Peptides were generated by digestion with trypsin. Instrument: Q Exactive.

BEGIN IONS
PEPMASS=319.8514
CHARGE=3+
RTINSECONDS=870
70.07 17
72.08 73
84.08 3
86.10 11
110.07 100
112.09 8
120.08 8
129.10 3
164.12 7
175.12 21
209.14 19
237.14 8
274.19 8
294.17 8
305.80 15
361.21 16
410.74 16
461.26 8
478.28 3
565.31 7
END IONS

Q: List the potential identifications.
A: HVSGVFRR [highly likely]; RHVSGVFR [less likely]
More than one sequence is compatible with the scan.

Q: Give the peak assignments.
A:
| m/z | ion |
|---|---|
| 175.12 | y1 |
| 361.21 | y6^2 |
| 410.74 | y7^2 |
| 237.14 | b2 |
| 461.26 | y3-NH3 |
| 209.14 | a2 |
| 72.08 | Imm-V |
| 110.07 | Imm-H |
| 112.09 | Imm-R-NH3 |
| 120.08 | Imm-F |

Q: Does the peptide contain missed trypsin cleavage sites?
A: The count is 1, after R7.

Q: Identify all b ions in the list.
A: b2.

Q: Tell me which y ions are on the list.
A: y1, y6 and y7.